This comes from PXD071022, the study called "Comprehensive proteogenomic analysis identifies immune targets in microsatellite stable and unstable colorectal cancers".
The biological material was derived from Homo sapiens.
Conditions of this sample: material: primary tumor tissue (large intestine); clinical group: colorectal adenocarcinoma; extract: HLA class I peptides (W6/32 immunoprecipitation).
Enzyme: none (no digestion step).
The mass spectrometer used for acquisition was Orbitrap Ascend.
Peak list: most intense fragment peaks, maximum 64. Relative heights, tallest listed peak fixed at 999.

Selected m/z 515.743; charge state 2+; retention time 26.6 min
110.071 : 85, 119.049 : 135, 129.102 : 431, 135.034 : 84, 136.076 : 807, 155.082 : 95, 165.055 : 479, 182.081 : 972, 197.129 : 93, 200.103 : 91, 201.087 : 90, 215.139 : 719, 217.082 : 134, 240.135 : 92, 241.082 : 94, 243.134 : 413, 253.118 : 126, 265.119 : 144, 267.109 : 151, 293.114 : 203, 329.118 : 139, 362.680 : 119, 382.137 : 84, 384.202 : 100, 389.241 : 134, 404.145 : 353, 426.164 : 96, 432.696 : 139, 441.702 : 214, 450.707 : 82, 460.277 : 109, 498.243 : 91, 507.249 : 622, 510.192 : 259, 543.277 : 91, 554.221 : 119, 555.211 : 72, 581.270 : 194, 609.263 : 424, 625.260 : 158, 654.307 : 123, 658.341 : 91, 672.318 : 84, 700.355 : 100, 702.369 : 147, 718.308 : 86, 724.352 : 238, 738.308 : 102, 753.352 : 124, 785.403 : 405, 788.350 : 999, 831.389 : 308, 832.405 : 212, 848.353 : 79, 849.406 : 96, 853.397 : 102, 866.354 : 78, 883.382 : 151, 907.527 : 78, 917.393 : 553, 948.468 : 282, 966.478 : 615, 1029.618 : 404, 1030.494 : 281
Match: LEKETTM[Oxidation]Y
Conf.: 0.99
Not ruled out: none found
Modifications: oxidation on M7; Calculated monoisotopic mass: 1029.4689 Da; Bond coverage: 4 of 7; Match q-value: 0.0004; Species: Homo sapiens; Neutral mass: 1029.471 Da
Peak identities: y_1 +Y 182.08 | y_2 +M[Oxidation] 329.12 | y_6 788.35 | y_7 +E 917.39 | b_2 +LE 243.13 | b_6 702.37 | b_7 +M[Oxidation] 849.41 | y_2-64 265.12 | y_6-64 724.35 | y_7-64 853.40 | b_7-64 785.40 | b_7-18 831.39 | a_2 215.14 | imm(Y) 136.08